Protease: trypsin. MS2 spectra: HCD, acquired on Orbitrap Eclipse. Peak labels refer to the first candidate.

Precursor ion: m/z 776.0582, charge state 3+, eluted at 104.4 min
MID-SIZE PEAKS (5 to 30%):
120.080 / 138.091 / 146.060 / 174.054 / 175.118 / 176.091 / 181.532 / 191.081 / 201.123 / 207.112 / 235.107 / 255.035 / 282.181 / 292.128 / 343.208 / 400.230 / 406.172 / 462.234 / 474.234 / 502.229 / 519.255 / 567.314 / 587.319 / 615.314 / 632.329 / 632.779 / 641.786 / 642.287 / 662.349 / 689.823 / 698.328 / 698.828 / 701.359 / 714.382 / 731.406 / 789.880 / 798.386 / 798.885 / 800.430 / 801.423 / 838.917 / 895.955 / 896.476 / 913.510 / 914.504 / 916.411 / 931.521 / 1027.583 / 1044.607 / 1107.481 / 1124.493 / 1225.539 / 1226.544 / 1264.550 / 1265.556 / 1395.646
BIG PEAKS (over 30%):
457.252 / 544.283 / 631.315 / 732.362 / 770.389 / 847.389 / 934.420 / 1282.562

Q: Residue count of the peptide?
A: Peptide length = 23 residues.

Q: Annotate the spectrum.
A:
y1 +R: 175.12
y3 +PA: 343.21
y4 +G: 400.23
y5 +G: 457.25
y6 +S: 544.28
y7 +S: 631.32
y8 +T: 732.36
y9 +D: 847.39
y10 +S: 934.42
y11 +W[+3.9949]: 1124.49
y12 +T: 1225.54
y13 +G: 1282.56
y13²⁺: 641.79
y14 +L: 1395.65
y14²⁺: 698.33
y16²⁺ +SL: 798.39
b2 +FS: 235.11
b3 +G: 292.13
b4 +N: 406.17
b5 +L: 519.26
b7 +LV: 731.41
b9 +SL: 931.52
b10 +L: 1044.61
y10-H2O: 916.41
y13-H2O: 1264.55
y13-H2O²⁺: 632.78
y17-H2O²⁺: 838.92
y18-NH3²⁺: 895.96
b5-NH3: 502.23
b6-NH3: 615.31
b7-NH3: 714.38
b8-H2O: 800.43
b9-H2O: 913.51
b9-NH3: 914.50
b10-NH3: 1027.58
a2: 207.11
precursor-NH3³⁺: 770.39
internal-SL: 201.12
internal-LGTW[+3.9949]: 462.23
immonium F: 120.08
y13²⁺+i: 642.29
y14²⁺+i: 698.83
y16²⁺+i: 798.89
y12+i: 1226.54
y13-H2O+i: 1265.56

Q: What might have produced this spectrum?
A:
1. FSGNLLVSLLGTW[+3.9949]SDTSSGGPAR [90%]